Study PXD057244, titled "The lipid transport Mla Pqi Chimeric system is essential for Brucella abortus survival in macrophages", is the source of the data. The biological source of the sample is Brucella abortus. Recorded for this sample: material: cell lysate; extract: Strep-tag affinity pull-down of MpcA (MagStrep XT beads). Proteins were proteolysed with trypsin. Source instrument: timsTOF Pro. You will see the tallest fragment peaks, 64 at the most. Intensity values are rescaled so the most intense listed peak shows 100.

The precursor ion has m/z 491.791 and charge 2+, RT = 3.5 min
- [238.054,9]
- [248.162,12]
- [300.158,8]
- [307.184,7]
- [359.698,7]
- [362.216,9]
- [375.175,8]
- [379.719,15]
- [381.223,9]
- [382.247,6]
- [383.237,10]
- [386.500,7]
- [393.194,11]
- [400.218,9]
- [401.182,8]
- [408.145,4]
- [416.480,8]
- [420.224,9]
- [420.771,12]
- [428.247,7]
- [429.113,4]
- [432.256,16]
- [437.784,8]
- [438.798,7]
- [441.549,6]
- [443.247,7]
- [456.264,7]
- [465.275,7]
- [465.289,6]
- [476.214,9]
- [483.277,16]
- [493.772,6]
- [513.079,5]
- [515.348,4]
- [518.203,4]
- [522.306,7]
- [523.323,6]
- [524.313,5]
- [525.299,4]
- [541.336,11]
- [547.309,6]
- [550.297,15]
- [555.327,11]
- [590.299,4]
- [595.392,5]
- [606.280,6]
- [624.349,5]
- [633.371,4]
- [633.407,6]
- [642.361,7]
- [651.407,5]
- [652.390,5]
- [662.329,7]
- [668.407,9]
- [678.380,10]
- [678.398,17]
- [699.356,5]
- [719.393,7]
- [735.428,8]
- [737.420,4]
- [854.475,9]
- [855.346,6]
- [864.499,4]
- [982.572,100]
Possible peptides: {"KGELLHGKT": "99%"}
Modified residues: none | Intensity explained: 41% | Source protein: Transcriptional regulator, MerR family (BruAb1_0216, Q57FF9) | Location: 141-149 | Neutral mass: 981.567 Da
Assignments: 248.162 [y2] | 300.158 [GEL internal] | 359.698 [b7-NH3^2] | 428.247 [b4] | 432.256 [b8^2] | 483.277 [p-NH3^2] | 523.323 [b5-H2O] | 524.313 [b5-NH3] | 541.336 [b5] | 555.327 [y5] | 668.407 [y6] | 678.398 [b6] | 735.428 [b7] | 854.475 [y8] | 982.572 [p]